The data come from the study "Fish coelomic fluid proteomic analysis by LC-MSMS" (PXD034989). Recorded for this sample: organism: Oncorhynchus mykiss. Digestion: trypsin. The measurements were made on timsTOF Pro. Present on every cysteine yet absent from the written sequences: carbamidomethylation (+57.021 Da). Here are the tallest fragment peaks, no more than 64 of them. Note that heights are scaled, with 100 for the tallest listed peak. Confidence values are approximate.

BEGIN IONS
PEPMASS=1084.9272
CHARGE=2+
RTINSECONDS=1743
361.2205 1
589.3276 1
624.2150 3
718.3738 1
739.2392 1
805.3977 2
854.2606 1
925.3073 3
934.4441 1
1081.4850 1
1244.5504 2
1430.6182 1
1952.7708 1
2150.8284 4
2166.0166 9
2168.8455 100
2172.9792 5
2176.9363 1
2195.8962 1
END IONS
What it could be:
1. SEEDYDDAYM(ox)ESEDIVSR (0.90)
Modified residues: oxidation on M10
Calculated mass: 2167.8376 Da
Backbone bonds with an ion: 11 of 17
Observed mass: 2167.840 Da
Order taken from the database: S1-E2, E3-Y5, D14-I15, V16-R18
Annotation:
m/z 361.2205: y(3)
m/z 589.3276: y(5)
m/z 624.2150: b(5)
m/z 718.3738: y(6)
m/z 739.2392: b(6)
m/z 805.3977: y(7)
m/z 854.2606: b(7)
m/z 925.3073: b(8)
m/z 934.4441: y(8)
m/z 1081.4850: y(9)
m/z 1244.5504: y(10)
m/z 1430.6182: y(12)
m/z 1952.7708: y(16)
m/z 2168.8455: precursor